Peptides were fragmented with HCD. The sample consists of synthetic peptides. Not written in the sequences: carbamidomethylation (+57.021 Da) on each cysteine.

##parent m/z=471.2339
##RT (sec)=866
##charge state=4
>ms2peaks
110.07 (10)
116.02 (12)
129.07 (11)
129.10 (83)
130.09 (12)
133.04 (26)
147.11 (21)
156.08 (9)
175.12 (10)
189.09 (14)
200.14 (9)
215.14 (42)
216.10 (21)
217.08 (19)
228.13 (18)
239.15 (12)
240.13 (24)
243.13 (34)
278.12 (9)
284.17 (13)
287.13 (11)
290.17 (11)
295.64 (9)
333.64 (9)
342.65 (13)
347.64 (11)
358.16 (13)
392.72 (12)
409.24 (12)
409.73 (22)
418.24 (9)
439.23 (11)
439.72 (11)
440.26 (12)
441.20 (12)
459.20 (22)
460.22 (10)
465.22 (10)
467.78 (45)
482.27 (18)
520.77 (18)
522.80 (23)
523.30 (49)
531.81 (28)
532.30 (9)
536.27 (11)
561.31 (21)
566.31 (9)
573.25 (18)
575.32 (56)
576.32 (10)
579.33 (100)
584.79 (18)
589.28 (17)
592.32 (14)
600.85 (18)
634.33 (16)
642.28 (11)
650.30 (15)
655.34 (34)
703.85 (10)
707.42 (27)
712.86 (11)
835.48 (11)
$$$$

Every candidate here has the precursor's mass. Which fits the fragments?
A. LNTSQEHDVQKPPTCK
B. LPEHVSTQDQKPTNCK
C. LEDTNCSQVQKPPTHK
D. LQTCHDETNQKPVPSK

(C)
Looking at matched b and y ions, we get 2 for A, 2 for B, 16 for C and 1 for D.

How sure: 99%
Peak annotations: 110.07 immonium H, 129.10 y1-H2O+, 130.09 y1-NH3+, 133.04 immonium C(cam), 147.11 y1+, 189.09 DT-CO internal, 200.14 QV-CO internal, 215.14 a2+, 216.10 TN internal, 217.08 DT internal, 228.13 QV internal, 243.13 b2+, 284.17 y2+, 290.17 y5++, 358.16 b3+, 409.24 y7-H2O++, 409.73 y7-NH3++, 418.24 y7++, 441.20 b4-H2O+, 459.20 b4+, 467.78 y8++, 482.27 y4+, 522.80 y9-H2O++, 523.30 y9-NH3++, 531.81 y9++, 561.31 y5-H2O+, 566.31 y10-H2O++, 573.25 b5+, 575.32 y10++, 579.33 y5+, 655.34 y11++, 703.85 y12-NH3++, 707.42 y6+, 835.48 y7+